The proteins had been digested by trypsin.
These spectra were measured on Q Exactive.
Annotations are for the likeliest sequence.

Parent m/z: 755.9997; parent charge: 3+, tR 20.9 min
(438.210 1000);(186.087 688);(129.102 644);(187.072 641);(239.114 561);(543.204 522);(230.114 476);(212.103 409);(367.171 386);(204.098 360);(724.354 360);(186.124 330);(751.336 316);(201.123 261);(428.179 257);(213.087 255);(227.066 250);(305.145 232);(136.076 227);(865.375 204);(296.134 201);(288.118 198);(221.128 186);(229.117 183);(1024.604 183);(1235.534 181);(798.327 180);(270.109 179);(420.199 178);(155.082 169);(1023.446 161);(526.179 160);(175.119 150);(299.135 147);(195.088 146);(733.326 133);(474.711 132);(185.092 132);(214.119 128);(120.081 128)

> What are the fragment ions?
{"y2": 204.098, "y3": 305.145, "y7": 733.326, "b2": 239.114, "b3": 296.134, "b4": 367.171, "b5": 438.210, "b8": 751.336, "b9": 865.375, "b11": 1023.446, "b13": 1235.534, "y2-H2O": 186.087, "y2-NH3": 187.072, "y3-NH3": 288.118, "b5-H2O": 420.199, "b10-H2O 2+": 474.711, "int(GP)": 155.082, "int(PS)": 185.092, "int(HG)": 195.088, "int(DL-CO)": 201.123, "int(PN)": 212.103, "int(PD)": 213.087, "int(DL)": 229.117, "int(TQ)": 230.114, "int(GPD)": 270.109, "int(PNS)": 299.135, "int(PSEN)": 428.179, "int(PNSED)": 543.204}

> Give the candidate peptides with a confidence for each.
THGAAPSENTGPDPNSEDLATQG
Estimated probability: 99%

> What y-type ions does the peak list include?
y2, y3 and y7.